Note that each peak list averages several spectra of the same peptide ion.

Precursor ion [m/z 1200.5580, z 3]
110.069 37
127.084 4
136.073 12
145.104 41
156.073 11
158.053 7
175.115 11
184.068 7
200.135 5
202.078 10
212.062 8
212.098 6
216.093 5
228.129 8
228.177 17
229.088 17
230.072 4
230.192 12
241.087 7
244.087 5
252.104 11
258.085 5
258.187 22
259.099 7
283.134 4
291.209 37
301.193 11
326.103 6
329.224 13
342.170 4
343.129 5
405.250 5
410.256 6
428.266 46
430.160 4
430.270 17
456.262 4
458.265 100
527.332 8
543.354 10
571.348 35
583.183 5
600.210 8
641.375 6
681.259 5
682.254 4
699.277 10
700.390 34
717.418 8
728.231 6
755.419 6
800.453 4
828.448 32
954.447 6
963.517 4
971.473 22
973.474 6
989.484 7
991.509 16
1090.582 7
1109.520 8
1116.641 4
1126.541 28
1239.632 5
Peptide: (itraq4)-LAEIEQYVNSNNNHNSC(cam)NDIPC(cam)NNNVK(itraq4)H, 99%
PTMs: an iTRAQ 4-plex tag on the N-terminus, carbamidomethylation on C17, carbamidomethylation on C22 and an iTRAQ 4-plex tag on K27; Elemental formula: C142[13C]6H231N47[15N]2O52S2; Calculated mass: 3598.6521 Da; Explained intensity: 73%; Bond coverage: 15 of 27; Stretches of unproven order: N9-D19, P21-N23
Annotated peaks: imm H = 110.07, imm Y = 136.07, cleaved tag = 145.10, y1 = 156.07, int. NS-H2O = 184.07, int. NS = 202.08, int. NN = 229.09, int. ND = 230.07, a1 = 230.19, int. NH = 252.10, int. PC(cam) = 258.09, b1 = 258.19, b2 = 329.22, int. NNN = 343.13, y2-H2O = 410.26, y2 = 428.27, int. NSNN = 430.16, a3 = 430.27, b3 = 458.27, y3 = 527.33, a4 = 543.35, b4 = 571.35, int. PC(cam)NNN = 600.21, y4 = 641.38, int. PC(cam)NNNV = 699.28, b5 = 700.39, y5 = 755.42, a6 = 800.45, b6 = 828.45, a7 = 963.52, b7-H2O = 973.47, b7 = 991.51, b8 = 1090.58, y8-NH3 = 1109.52, y8 = 1126.54, y9 = 1239.63

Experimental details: Derived from Plasmodium falciparum. Tandem mass spectra were obtained by HCD.